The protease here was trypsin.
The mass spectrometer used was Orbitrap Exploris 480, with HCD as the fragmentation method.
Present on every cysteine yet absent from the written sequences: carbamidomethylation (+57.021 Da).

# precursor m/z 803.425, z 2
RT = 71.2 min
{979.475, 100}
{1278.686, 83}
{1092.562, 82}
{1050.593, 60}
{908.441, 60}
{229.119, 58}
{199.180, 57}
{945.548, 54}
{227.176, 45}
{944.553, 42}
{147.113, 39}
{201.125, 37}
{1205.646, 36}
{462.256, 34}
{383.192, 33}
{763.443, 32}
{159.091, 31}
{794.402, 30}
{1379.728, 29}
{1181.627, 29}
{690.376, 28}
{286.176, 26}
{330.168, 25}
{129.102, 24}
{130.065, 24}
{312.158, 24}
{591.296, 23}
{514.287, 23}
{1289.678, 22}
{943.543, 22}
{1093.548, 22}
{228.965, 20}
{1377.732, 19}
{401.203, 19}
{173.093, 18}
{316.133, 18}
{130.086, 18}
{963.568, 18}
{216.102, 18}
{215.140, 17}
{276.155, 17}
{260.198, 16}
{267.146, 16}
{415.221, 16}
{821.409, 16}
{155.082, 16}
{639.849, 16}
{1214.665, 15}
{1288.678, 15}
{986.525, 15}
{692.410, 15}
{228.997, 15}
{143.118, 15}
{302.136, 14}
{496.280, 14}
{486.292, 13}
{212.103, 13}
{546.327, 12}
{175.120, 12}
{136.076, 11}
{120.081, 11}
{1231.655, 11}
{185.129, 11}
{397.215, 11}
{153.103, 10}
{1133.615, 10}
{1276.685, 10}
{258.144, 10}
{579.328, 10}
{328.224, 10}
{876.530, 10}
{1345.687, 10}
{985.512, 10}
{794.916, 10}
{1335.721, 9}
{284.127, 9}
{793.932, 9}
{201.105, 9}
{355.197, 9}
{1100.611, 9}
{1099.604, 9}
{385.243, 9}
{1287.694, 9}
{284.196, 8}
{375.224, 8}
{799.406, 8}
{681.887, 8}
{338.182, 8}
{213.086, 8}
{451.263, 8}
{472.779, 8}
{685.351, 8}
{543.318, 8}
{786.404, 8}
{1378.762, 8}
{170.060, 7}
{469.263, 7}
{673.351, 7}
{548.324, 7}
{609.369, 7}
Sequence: VETALIASMVESVEK
How sure: 99%
Monoisotopic mass: 1604.8331 Da
Explained intensity: 40%
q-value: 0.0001
Neutral mass: 1604.835 Da
Order not shown by the fragments: V1-E2, M9-V10
Annotated peaks:
- y_1-18, 129.102
- y_1-17, 130.086
- y_1, 147.113
- a_2, 201.125
- b_2, 229.119
- y_2-18, 258.144
- y_2, 276.155
- ETA-18 internal, 284.127
- TAL internal, 286.176
- ETA internal, 302.136
- b_3-18, 312.158
- b_3, 330.168
- y_3, 375.224
- b_4-18, 383.192
- LIAS internal, 385.243
- b_4, 401.203
- ETAL internal, 415.221
- y_4, 462.256
- a_5, 486.292
- b_5-18, 496.280
- b_5, 514.287
- y_5, 591.296
- precursor-17^2+, 794.916
- y_7, 821.409
- y_8, 908.441
- y_9, 979.475
- y_10, 1092.562
- y_11, 1205.646
- y_12, 1276.685
- y_13, 1377.732